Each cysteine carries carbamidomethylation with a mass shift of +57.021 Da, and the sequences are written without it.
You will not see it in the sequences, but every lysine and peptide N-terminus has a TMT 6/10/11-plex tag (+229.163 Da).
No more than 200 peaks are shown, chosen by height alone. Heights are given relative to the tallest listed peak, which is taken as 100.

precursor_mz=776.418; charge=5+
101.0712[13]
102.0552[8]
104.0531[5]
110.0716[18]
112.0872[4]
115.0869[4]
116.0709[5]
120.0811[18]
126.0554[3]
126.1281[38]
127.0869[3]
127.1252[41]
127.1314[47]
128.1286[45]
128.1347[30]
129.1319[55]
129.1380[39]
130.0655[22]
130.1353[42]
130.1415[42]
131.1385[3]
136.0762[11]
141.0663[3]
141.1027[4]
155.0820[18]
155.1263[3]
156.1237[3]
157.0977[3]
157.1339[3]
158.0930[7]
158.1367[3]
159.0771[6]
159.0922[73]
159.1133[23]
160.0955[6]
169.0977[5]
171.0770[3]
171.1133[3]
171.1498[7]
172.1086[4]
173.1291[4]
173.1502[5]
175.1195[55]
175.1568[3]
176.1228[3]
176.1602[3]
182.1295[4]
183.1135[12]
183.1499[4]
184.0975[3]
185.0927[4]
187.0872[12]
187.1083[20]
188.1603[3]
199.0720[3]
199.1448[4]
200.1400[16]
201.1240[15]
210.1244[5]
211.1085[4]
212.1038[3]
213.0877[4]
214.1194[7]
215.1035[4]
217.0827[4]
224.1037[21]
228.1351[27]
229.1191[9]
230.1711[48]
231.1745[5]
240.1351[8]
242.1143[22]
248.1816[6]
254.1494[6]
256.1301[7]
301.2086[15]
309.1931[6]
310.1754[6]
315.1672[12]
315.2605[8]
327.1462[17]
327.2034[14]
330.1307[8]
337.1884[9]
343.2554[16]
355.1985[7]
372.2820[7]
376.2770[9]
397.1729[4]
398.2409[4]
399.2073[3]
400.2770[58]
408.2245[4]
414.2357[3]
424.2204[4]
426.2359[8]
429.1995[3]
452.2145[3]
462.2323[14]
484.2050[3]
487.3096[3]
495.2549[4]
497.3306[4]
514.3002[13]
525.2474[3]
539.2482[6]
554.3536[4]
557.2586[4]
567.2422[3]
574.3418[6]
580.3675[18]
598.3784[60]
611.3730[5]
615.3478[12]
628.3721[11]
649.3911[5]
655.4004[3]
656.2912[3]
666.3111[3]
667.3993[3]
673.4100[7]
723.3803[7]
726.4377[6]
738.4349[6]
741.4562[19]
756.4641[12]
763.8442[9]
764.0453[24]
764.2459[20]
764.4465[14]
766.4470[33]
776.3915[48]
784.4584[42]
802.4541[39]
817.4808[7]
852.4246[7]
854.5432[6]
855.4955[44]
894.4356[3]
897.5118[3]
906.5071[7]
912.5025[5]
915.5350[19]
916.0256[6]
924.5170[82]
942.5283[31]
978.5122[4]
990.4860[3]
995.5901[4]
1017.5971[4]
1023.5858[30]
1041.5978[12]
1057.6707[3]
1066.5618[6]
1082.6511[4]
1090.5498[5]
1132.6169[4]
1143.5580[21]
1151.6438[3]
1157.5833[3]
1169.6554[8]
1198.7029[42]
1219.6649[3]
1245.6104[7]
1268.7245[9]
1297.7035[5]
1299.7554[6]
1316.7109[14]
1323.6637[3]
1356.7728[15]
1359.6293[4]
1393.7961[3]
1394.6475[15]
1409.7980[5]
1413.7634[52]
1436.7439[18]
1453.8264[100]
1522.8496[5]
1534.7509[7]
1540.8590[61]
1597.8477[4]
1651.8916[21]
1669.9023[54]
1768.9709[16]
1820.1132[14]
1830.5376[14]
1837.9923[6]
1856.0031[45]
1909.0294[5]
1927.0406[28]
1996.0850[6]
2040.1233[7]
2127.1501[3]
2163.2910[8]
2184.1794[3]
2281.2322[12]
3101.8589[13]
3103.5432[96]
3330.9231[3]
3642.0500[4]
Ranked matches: {"AVPTWASVQVVDDPGSLASVESPGTPKETPIER": "99%"}
PTMs: only the fixed ones
Precursor neutral mass: 3877.054 Da
Order taken from the database: V11-D13, P26-E28, P30-E32
Annotated peaks: Imm-Q at 101.0712, Imm-E at 102.0552, Imm-R-NH3 at 112.0872, tag reporter at 126.1281, internal PG-CO at 127.0869, tag reporter at 127.1252, tag reporter at 127.1314, tag reporter at 128.1286, tag reporter at 128.1347, tag reporter at 129.1319, tag reporter at 129.1380, tag reporter at 130.1353, tag reporter at 130.1415, tag reporter at 131.1385, internal AS-H2O at 141.0663, internal PG at 155.0820, internal SP-CO at 157.0977, y1-NH3 at 158.0930, internal AS at 159.0771, Imm-W at 159.0922, internal SV-CO at 159.1133, Imm-W 13C at 160.0955, internal SV-H2O at 169.0977, internal VV-CO at 171.1498, internal SL-CO at 173.1291, y1 at 175.1195, y1 13C at 176.1228, internal SL-H2O at 183.1135, internal SP at 185.0927, internal SV at 187.1083, internal ES-H2O at 199.0720, internal VV at 199.1448, internal VQ-CO at 200.1400, internal SL at 201.1240, internal VE-H2O at 211.1085, internal DP at 213.0877, internal VD at 215.1035, internal ES at 217.0827, internal PGS-H2O at 224.1037, internal VQ at 228.1351, internal VE at 229.1191, tag ion at 230.1711, tag ion 13C at 231.1745, internal PGS at 242.1143, internal PGT at 256.1301, b1 at 301.2086, internal SVQ at 315.1672, internal VQV at 327.2034, internal VDD at 330.1307, internal PGSL at 355.1985, a2 at 372.2820, b2 at 400.2770, internal SVQV at 414.2357, internal PGSLA at 426.2359, internal VVDD at 429.1995, internal KE at 487.3096, b3 at 497.3306, y4 at 514.3002, b4-H2O at 580.3675, b4 at 598.3784, y5 at 615.3478, a5 at 756.4641, b5-H2O at 766.4470, b5 at 784.4584, b6 at 855.4955, b7-H2O at 924.5170, b7 at 942.5283, b8-H2O at 1023.5858, b8 at 1041.5978, b9-H2O at 1151.6438, b9 at 1169.6554, y8 at 1198.7029, b10 at 1268.7245, y9 at 1299.7554, y10 at 1356.7728, y11 at 1453.8264, y12-H2O at 1522.8496, y12 at 1540.8590, b13 at 1597.8477, y13-H2O at 1651.8916, y13 at 1669.9023, y14 at 1768.9709, y15-H2O at 1837.9923, y15 at 1856.0031, y16-H2O at 1909.0294, y16 at 1927.0406, y17 at 2040.1233, y18 at 2127.1501, y19 at 2184.1794, y20 at 2281.2322

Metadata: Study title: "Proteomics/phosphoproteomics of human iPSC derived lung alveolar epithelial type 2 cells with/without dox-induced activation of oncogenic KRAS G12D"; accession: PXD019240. Sample organism: Homo sapiens. Recorded for this sample: strain: iPSC line with NKX2-1 GFP and SFTPC tdTomato reporters; material: iPSC-derived alveolar epithelial type 2 cells; genotype: doxycycline-inducible KRAS G12D in AAVS1; extract: whole proteome; tmt mix: doxycycline vs vehicle. Proteolytic enzyme: trypsin. Spectrometer: Q Exactive HF-X. Where isotope peaks gave a fragment's charge, it was converted to its singly charged m/z.